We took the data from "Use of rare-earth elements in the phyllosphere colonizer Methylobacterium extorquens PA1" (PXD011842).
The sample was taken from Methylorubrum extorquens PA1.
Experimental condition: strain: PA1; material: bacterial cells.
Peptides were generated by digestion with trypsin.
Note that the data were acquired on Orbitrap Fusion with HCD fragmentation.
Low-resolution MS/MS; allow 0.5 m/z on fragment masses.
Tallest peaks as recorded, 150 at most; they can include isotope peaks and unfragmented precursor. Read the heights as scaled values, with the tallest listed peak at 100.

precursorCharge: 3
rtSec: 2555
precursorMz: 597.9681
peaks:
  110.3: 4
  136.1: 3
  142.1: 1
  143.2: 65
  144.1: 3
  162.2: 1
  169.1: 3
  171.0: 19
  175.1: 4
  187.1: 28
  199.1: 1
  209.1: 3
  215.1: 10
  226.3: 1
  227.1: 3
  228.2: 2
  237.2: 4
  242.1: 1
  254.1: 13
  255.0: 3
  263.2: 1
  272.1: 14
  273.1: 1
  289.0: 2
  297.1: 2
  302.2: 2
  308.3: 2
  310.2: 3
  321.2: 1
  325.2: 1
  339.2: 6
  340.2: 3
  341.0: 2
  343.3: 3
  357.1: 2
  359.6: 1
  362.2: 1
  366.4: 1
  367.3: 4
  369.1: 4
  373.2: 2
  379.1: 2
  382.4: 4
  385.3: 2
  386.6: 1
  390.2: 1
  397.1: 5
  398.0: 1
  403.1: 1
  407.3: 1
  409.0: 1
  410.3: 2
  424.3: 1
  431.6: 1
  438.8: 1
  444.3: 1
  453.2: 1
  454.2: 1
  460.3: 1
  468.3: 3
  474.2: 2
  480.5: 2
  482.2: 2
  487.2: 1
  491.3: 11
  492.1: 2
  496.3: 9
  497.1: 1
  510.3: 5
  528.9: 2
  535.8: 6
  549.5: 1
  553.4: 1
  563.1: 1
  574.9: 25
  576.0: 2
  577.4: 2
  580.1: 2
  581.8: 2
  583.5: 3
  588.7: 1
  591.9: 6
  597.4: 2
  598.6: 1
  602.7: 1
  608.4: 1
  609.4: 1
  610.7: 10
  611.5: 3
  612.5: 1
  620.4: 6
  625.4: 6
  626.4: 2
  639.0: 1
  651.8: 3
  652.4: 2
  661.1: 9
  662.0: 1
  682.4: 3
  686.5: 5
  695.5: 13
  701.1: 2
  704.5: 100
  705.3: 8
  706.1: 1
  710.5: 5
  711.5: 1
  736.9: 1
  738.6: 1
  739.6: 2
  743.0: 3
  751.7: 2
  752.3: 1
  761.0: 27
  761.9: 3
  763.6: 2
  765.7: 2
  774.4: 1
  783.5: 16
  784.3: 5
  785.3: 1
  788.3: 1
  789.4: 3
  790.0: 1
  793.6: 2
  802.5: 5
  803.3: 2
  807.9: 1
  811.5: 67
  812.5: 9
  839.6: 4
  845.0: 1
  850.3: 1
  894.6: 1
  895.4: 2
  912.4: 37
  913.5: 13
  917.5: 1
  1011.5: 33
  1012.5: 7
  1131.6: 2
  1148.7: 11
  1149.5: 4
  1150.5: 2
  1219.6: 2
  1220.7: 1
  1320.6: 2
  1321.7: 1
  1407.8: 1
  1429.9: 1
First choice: GITISTAHVEYETTNR
ID confidence: 0.99
Chemical formula: C76H122N22O28
Precursor mass error: +1.4 ppm
Intensity explained: 66%
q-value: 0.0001
Measured neutral mass: 1790.882 Da
Ions assigned: 110.3 is Imm-H, 136.1 is Imm-Y, 143.2 is a2, 171.0 is b2, 175.1 is y1, 254.1 is b3-H2O, 272.1 is b3, 367.3 is b4-H2O, 373.2 is y3-NH3, 385.3 is b4, 474.2 is y4-NH3, 491.3 is y4, 492.1 is y4 M+1, 496.3 is b10-H2O^2, 574.9 is y9^2, 610.7 is y10^2, 620.4 is y5, 661.1 is y11^2, 695.5 is y12-H2O^2, 704.5 is y12^2, 761.0 is y13^2, 783.5 is y6, 784.3 is y6 M+1, 811.5 is y14^2, 895.4 is y7-NH3, 912.4 is y7, 913.5 is y7 M+1, 1011.5 is y8, 1012.5 is y8 M+1, 1148.7 is y9, 1149.5 is y9 M+1, 1320.6 is y11, 1321.7 is y11 M+1